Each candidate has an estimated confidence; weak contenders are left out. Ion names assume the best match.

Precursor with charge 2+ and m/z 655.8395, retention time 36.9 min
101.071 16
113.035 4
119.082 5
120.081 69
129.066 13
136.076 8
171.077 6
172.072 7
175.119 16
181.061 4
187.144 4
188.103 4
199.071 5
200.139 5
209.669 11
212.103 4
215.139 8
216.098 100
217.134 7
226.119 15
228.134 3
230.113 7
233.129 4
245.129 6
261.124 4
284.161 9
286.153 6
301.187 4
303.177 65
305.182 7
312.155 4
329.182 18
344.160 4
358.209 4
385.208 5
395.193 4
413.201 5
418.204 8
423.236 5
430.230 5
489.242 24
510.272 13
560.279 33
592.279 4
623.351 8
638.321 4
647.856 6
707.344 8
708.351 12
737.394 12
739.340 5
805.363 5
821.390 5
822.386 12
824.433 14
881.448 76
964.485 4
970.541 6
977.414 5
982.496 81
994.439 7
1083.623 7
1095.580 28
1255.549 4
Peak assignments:
175.119 → y1
423.236 → y3
510.272 → y4
623.351 → y5
737.394 → y6
824.433 → y7
881.448 → y8
982.496 → y9
1095.580 → y10
216.098 → b2
329.182 → b3
430.230 → b4
964.485 → y9-H2O
199.071 → b2-NH3
312.155 → b3-NH3
413.201 → b4-NH3
188.103 → a2
301.187 → a3
187.144 → LT-CO internal
200.139 → NL-CO internal
215.139 → LT internal
228.134 → NL internal
120.081 → imm. F
Candidate: TNLTGSNLSFTR
Confidence: firm, 99%
Modifications: none; Elemental formula: C55H91N17O20; Intensity explained: 57%; Bond coverage: 9 of 11; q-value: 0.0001; Neutral mass: 1309.664 Da; Residues whose order the peaks leave open: T1-N2, F10-T11

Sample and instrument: Sample: Synechocystis sp. PCC 6803 substr. GT-I. Peptides were produced with trypsin as the protease. Run on Q Exactive HF, fragmented with HCD.